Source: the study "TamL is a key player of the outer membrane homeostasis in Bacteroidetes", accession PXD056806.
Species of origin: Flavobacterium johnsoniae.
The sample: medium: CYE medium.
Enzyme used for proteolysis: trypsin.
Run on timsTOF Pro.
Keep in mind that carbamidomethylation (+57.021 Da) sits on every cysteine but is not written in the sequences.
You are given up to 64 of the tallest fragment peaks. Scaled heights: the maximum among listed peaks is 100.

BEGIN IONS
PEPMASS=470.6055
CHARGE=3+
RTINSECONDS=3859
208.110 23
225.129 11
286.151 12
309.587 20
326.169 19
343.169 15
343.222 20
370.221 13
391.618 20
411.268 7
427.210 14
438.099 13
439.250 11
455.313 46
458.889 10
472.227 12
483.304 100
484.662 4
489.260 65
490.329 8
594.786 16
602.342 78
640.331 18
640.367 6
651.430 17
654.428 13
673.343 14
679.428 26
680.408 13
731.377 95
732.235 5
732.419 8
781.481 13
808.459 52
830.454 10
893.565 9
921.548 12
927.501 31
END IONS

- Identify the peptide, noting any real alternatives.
  RVNLPVEIWQR
P(correct): 99%
Alternatives: none in contention

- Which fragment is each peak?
  483.304 b4; 731.377 y5; 602.342 y4; 489.260 y3; 808.459 b7; 455.313 a4; 927.501 y7; 679.428 b6; 326.169 int(PVE); 651.430 a6; 370.221 b3; 472.227 y3-NH3; 286.151 y2-NH3; 921.548 b8; 830.454 y6